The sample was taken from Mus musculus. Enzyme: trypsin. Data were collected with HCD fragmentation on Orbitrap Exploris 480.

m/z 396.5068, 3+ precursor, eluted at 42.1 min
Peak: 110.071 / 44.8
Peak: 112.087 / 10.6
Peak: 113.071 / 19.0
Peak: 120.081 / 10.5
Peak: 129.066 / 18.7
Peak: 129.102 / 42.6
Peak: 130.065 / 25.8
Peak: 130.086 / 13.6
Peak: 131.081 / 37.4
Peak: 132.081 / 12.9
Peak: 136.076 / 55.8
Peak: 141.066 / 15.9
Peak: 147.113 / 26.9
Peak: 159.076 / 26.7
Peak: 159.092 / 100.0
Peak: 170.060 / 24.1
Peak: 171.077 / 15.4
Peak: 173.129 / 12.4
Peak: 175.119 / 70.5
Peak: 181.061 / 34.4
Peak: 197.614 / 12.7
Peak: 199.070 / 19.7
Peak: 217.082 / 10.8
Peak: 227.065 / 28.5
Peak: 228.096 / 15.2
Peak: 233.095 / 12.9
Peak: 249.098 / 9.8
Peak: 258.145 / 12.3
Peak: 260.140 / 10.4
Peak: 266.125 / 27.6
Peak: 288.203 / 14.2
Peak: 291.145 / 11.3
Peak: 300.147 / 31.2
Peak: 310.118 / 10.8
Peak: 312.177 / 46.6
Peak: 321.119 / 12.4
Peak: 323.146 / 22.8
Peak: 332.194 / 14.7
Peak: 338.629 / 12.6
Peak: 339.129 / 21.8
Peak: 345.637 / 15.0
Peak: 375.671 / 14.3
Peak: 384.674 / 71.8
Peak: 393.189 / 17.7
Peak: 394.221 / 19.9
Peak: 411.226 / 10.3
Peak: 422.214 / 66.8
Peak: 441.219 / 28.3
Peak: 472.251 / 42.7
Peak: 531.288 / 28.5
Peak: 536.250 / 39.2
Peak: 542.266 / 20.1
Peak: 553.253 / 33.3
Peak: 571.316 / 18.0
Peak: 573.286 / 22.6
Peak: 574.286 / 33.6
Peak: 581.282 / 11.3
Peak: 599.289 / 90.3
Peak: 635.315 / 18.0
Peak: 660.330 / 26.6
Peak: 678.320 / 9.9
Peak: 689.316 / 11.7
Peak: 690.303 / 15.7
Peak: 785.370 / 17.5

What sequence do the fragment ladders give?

Neutral mass 1186.499 Da (precursor m/z 396.5068, 3+).

y ladder, starting at 19.018 for water plus a proton, read from the C-terminus:
y1 175.119: +156.101 = R
y2 312.177: +137.058 = H
y3 441.219: +129.042 = E
y4 542.266: +101.047 = T
y5 599.289: +57.023 = G
y6 785.370: +186.081 = W
Delta mass, final y ion to intact peptide (MH+): 402.14 = unidentified residues

Partial sequence: <402.14>WGTEHR.

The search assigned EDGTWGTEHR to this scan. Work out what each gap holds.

- EDGT: calculated 402.139, observed 402.14
Total: 1186.500 Da calculated, 1186.499 Da from the precursor.

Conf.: confident
Ion assignments: Imm-H = 110.071 | Imm-R-NH3 = 112.087 | Imm-W = 159.092 | y1 = 175.119 | a2 = 217.082 | b2-H2O = 227.065 | y5-H2O++ = 291.145 | y5++ = 300.147 | y2 = 312.177 | y6-NH3++ = 384.674 | y6++ = 393.189 | y3 = 441.219 | y4 = 542.266 | y5-H2O = 581.282 | y5 = 599.289 | y6 = 785.370